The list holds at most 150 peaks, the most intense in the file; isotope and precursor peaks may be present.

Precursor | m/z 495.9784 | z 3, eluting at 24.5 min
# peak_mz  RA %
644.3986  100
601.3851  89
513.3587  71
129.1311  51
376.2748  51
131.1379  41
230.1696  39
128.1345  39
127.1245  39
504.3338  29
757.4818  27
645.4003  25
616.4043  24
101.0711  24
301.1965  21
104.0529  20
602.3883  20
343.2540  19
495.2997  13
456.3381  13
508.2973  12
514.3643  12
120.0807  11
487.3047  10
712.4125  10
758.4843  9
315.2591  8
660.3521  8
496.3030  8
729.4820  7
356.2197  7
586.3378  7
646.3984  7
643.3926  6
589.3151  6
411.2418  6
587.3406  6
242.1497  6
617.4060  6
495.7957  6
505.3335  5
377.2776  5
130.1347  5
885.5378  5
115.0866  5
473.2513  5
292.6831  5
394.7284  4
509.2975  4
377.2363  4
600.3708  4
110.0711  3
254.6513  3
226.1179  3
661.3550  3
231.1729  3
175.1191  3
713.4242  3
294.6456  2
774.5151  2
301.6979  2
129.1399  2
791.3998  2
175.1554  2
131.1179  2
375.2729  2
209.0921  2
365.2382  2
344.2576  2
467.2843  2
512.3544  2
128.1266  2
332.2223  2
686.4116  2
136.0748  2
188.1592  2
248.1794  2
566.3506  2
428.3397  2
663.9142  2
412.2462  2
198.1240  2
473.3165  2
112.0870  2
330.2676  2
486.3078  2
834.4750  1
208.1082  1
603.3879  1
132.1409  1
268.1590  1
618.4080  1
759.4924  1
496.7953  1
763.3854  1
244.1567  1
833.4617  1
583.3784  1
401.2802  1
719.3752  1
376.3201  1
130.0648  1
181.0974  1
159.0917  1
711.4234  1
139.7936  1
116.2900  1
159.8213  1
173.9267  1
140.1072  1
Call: [+229.1629]-LIGMIQPQK[+229.1629]
How sure: 0.99
Elemental formula: C62[13C]8H122N14[15N]2O16S; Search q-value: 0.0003; Precursor neutral mass: 1484.913 Da; Order not shown by the fragments: none
Fragment ions: 101.0711 = Imm-Q | 104.0529 = Imm-M | 127.1245 = reporter | 128.1266 = reporter | 128.1345 = reporter | 129.1311 = reporter | 129.1399 = reporter | 130.1347 = reporter | 131.1379 = reporter | 132.1409 = reporter iso1 | 198.1240 = internal-QP-CO | 226.1179 = internal-QP | 230.1696 = whole tag | 231.1729 = whole tag iso1 | 242.1497 = internal-IQ | 244.1567 = y2-NH3 2+ | 292.6831 = y3-NH3 2+ | 301.1965 = y3 2+ | 301.6979 = y3 2+ iso1 | 315.2591 = a1 | 343.2540 = b1 | 344.2576 = b1 iso1 | 376.2748 = y1 | 377.2776 = y1 iso1 | 428.3397 = a2 | 456.3381 = b2 | 487.3047 = y2-NH3 | 504.3338 = y2 | 505.3335 = y2 iso1 | 513.3587 = b3 | 514.3643 = b3 iso1 | 583.3784 = y3-H2O | 601.3851 = y3 | 602.3883 = y3 iso1 | 603.3879 = y3 iso2 | 616.4043 = a4 | 617.4060 = a4 iso1 | 618.4080 = a4 iso2 | 644.3986 = b4 | 645.4003 = b4 iso1 | 646.3984 = b4 iso2 | 712.4125 = y4-NH3 | 757.4818 = b5 | 758.4843 = b5 iso1 | 759.4924 = b5 iso2 | 885.5378 = b6

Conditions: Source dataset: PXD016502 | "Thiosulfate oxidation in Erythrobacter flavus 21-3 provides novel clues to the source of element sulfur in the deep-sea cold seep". Organism: Qipengyuania flava. Cells lysed in 8 M urea with sonication, reduced, alkylated and digested with trypsin; TMT labelled; high-pH reversed-phase fractionation into 18 fractions; nanoLC-MS/MS on a Q Exactive Plus with an EASY-nLC 1000. Experimental condition: strain: 21-3; genome: CP032228; material: cells; genotype: wild type; medium: 2216E marine broth in artificial seawater. Peptides were produced with trypsin as the protease. These are HCD spectra acquired on Q Exactive Plus.